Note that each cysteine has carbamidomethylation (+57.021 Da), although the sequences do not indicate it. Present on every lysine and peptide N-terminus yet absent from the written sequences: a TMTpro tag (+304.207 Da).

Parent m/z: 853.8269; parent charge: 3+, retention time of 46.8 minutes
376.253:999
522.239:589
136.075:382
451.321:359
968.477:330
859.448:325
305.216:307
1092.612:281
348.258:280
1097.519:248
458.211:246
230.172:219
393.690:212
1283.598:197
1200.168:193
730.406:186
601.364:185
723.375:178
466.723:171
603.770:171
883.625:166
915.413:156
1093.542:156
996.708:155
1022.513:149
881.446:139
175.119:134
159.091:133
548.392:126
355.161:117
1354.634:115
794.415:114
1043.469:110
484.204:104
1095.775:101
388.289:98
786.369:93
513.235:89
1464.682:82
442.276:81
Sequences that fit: {"APGAEEYAQQDVLKK": "99%"}
Modified residues: only the fixed ones; Intensity explained: 53%; Precursor neutral mass: 2558.459 Da
Fragment assignments: 136.075: Imm-Y, 305.216: intact tag, 348.258: a1, 355.161: internal-PGAE, 376.253: b1, 451.321: y1, 484.204: internal-PGAEE, 548.392: y4^2+, 601.364: b4, 730.406: b5, 859.448: b6, 883.625: y2, 996.708: y3, 1022.513: b7, 1092.612: y14^2+, 1093.542: b8, 1095.775: y4, 1464.682: b11

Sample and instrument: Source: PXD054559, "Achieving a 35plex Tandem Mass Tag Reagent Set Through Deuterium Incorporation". Derived from Homo sapiens. Recorded for this sample: material: cells. Digestion enzyme: trypsin. Dissociation method: HCD.